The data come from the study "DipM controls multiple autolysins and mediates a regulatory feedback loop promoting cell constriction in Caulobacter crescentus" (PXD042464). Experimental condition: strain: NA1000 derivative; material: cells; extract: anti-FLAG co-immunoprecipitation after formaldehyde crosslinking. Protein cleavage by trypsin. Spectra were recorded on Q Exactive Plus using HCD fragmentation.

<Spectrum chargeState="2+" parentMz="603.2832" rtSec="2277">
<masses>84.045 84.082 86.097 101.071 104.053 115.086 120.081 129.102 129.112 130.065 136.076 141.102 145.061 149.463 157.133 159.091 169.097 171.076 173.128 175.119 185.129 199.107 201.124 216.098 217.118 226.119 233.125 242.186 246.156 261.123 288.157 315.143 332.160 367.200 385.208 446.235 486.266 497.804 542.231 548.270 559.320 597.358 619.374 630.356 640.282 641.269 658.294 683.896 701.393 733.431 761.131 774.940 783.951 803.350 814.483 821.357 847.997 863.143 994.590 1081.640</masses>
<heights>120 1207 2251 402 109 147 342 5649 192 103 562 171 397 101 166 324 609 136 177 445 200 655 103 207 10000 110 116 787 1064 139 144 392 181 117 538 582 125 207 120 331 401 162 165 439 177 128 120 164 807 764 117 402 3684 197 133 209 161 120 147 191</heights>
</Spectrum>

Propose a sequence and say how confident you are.
SGAQGWAYPAPT (almost certain)

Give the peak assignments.
m/z 217.118: y2
m/z 199.107: y2-H2O
m/z 136.076: Imm-Y
m/z 385.208: y4
m/z 101.071: Imm-Q
m/z 145.061: b2
m/z 315.143: internal GWA
m/z 548.270: y5
m/z 159.091: Imm-W
m/z 821.357: b8
m/z 216.098: b3
m/z 803.350: b8-H2O
m/z 332.160: internal AYP
m/z 640.282: b7-H2O
m/z 288.157: y3
m/z 641.269: b7-NH3
m/z 84.045: Imm-Q-NH3
m/z 658.294: b7
m/z 367.200: y4-H2O
Likely interfering peptide: LKTVERPAVIAAIAEAR, charge 3, m/z 603.36; its peaks: y1 175.119, b2 242.186, y2 246.156, y4 446.235, y5 559.320, y6 630.356, y7 701.393, y8 814.483, y11 1081.640